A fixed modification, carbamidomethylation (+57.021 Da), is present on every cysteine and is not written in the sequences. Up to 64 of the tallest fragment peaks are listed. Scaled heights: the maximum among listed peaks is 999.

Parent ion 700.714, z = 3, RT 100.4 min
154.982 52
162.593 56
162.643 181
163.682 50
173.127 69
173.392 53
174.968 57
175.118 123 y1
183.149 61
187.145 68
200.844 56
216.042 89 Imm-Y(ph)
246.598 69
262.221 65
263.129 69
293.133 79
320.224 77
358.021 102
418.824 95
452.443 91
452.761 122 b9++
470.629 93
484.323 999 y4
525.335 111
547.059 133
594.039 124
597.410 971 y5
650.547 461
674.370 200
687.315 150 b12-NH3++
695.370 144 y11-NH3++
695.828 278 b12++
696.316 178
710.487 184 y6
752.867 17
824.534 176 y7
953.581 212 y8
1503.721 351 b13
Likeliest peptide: KPKEPGGPLY[Phospho]ENILPLVR [0.90]
Modified residues: phosphorylation on Y10; Formula: C94H155N24O28P; Calculated mass: 2099.1180 Da; Backbone bonds with an ion: 7 of 17; Neutral mass: 2099.120 Da; Stretches of unproven order: K1-L9, P15-V17

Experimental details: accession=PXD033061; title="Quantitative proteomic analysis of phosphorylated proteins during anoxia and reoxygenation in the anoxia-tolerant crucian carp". Species of origin: Carassius carassius. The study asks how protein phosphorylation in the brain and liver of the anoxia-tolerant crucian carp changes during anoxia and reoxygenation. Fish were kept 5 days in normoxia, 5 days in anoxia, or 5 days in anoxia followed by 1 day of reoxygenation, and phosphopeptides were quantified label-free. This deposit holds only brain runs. Recorded for this sample: material: brain; extract: phosphopeptides (TiO2 enrichment). Digest: trypsin. What were the spectra measured on? Q Exactive.